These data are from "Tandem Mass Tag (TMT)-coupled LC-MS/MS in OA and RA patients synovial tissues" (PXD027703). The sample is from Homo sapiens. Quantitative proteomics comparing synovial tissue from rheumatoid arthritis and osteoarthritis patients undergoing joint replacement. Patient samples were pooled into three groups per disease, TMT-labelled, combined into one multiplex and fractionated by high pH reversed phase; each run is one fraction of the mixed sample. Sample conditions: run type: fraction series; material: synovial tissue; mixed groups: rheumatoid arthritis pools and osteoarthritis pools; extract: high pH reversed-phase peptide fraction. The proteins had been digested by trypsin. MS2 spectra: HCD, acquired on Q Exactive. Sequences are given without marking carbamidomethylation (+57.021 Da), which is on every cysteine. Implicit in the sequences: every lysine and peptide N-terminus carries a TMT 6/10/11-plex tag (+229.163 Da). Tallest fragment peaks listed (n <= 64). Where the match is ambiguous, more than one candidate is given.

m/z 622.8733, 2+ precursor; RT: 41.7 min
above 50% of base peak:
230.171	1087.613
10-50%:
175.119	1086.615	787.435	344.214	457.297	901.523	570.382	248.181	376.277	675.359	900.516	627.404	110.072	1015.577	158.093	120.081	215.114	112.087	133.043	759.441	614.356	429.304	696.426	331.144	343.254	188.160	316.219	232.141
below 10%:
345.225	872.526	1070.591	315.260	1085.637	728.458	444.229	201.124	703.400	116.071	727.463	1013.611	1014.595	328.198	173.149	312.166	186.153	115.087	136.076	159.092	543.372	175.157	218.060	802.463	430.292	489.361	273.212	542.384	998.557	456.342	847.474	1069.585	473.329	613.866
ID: NLIGCIIGR 0.99
Mods: only the fixed ones
Elemental formula: C51[13C]4H98N15[15N]O14S
Calculated mass: 1243.7274 Da
Precursor error: +3.8 ppm
Intensity explained: 57%
Bonds covered: 8 of 8
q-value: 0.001
Protein: Poly(rC)-binding protein 1 (PCBP1, Q15365)
Position in protein: 289-297
Precursor neutral mass: 1243.732 Da
Order taken from the database: none
Peak identities: cleaved tag (230.171), y1 (175.119), b5 (787.435), b1 (344.214), b2 (457.297), y8 (901.523), b3 (570.382), y6 (675.359), b6 (900.516), b4 (627.404), y1-NH3 (158.093), y2-NH3 (215.114), R-NH3 immonium (112.087), C(cam) immonium (133.043), a5 (759.441), precursor-NH3^2 (614.356), a2 (429.304), int(IGC) (331.144), a1 (316.219), y2 (232.141), y3 (345.225), a6 (872.526), int(LIGC) (444.229), b7 (1013.611), y3-NH3 (328.198), a3 (542.384), precursor-H2O^2 (613.866)